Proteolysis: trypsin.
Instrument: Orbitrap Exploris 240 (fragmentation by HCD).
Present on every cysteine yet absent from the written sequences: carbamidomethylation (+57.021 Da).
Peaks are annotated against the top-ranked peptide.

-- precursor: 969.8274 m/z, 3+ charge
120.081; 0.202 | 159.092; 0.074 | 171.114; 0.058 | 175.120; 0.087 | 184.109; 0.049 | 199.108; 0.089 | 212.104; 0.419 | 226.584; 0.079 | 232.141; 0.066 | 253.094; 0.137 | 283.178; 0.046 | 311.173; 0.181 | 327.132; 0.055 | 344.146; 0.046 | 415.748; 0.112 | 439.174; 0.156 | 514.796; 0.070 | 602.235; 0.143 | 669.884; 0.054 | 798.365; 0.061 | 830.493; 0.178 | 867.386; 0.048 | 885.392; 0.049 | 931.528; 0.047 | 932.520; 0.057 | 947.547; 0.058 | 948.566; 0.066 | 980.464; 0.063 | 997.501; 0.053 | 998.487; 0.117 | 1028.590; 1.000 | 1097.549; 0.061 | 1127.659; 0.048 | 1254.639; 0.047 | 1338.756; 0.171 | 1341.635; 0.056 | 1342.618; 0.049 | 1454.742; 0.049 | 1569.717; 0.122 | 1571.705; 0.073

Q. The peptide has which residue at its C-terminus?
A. Arginine (R)

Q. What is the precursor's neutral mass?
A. Mass (neutral) 2906.460 Da, computed as (m/z − 1.00728) × 3.

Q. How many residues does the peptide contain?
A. It contains 25 residues.

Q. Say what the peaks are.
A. y1 +R 175.120 | y2 +G 232.141 | y7 830.493 | y7++ 415.748 | y8 +T 931.528 | y9 +P 1028.590 | y9++ 514.796 | y10 +V 1127.659 | y12 +PN 1338.756 | y12++ 669.884 | b2 +DH 253.094 | b3 +W 439.174 | b4 +Y 602.235 | b6 +PV 798.365 | b7 +S 885.392 | b8 +L 998.487 | b9 +V 1097.549 | b13 1569.717 | b7-H2O 867.386 | b8-H2O 980.464 | internal-LG 171.114 | internal-PN-CO 184.109 | internal-PT 199.108 | internal-PN 212.104 | internal-PNV 311.173 | internal-DPN 327.132 | internal-VED 344.146 | imm(F) 120.081 | imm(W) 159.092

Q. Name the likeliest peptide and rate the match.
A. DHWYPVSLVEDLDPNVPTPFQLLGR
Estimated confidence: 99%

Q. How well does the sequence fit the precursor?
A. We calculate m/z 969.8274, so the error is 0.0 ppm.

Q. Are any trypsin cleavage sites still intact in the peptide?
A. None were missed.